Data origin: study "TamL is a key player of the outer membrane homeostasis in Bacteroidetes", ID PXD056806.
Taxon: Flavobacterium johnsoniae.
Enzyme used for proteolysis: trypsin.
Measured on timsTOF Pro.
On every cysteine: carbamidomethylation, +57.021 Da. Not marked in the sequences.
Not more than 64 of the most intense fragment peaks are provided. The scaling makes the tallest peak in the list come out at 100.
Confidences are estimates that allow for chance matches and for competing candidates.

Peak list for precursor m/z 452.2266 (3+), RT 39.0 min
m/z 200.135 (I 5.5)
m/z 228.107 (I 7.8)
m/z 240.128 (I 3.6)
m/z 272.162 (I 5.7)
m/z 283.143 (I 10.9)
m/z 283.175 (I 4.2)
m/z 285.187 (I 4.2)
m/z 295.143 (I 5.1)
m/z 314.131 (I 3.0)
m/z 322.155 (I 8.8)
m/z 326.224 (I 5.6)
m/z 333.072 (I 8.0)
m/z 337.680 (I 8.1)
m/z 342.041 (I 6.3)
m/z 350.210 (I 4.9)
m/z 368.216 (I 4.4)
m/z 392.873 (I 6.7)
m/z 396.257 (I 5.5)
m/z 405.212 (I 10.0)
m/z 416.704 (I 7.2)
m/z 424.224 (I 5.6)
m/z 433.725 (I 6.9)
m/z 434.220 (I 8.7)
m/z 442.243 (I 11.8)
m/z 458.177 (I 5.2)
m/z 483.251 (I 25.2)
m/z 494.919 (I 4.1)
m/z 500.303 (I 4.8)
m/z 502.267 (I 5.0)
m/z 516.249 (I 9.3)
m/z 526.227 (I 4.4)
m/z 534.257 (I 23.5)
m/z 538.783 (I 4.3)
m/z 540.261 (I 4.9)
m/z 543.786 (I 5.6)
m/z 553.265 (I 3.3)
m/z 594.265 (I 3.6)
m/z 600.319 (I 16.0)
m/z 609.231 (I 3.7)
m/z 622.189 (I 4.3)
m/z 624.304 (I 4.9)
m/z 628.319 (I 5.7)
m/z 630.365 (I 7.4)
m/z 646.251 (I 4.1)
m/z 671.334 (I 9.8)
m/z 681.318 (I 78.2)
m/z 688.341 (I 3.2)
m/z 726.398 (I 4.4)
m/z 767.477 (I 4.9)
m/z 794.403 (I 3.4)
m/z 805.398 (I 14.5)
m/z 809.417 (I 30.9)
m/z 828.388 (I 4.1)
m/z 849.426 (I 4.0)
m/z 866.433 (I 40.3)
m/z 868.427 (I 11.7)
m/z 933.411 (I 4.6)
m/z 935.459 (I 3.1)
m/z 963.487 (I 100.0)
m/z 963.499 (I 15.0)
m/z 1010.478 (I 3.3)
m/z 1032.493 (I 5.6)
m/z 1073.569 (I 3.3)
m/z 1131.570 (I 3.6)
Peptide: YDIPGKFEETR
Confidence: 0.99
Modified residues: none; Formula: C61H91N15O20; Theoretical neutral mass: 1353.6565 Da; Error: +1.1 ppm; Backbone bonds with an ion: 8 of 10; Protein: Glucosamine-6-phosphate deaminase (nagB, A0A1M5J3R6); Protein positions: 9-19; Protein's organism: Flavobacterium johnsoniae; Stretches of unproven order: Y1-D2, T10-R11
Interpreted peaks:
ion	m/z
y_3 +ETR	405.212
y_4 +E	534.257
y_5 +F	681.318
y_6 +K	809.417
y_7 +G	866.433
y_7 2+	433.725
y_8 +P	963.487
y_9 2+ +I	538.783
b_6 2+	337.680
b_9 2+ +FEE	540.261
y_4-H2O	516.249
y_7-NH3	849.426
int. PGK	283.175